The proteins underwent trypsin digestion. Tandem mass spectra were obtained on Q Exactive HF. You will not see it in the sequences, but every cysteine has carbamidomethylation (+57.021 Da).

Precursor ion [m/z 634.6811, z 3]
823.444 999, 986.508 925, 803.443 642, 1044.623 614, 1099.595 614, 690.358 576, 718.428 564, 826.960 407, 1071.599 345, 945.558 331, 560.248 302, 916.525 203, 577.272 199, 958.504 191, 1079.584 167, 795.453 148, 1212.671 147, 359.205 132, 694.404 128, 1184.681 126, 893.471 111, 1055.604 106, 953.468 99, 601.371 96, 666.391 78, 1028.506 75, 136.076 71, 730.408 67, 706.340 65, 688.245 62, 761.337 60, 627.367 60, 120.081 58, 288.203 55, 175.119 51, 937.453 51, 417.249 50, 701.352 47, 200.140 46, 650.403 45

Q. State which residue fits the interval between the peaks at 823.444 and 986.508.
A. The residue matching the gap of 163.064 is tyrosine (Y), residue mass 163.063.

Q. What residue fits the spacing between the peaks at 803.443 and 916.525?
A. Here the gap is 113.082, a match for leucine or isoleucine (L/I) with its residue mass of 113.084.

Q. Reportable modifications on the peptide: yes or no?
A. Yep: dioxidation on W13.

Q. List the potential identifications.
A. GVVRPNAEYLLLW[+31.9898]PSR [fairly confident]

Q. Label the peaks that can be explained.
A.
mz,ion
823.444,b8
986.508,b9
803.443,y6
1099.595,b10
690.358,y5
1071.599,a10
560.248,y4-17
916.525,y7
577.272,y4
1079.584,y8
795.453,a8
1212.671,b11
359.205,y3
694.404,b7
1184.681,a11
136.076,Y immonium
175.119,y1

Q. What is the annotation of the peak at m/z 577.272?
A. m/z 577.272: y4, the last 4 residues (WPSR), charge 1+.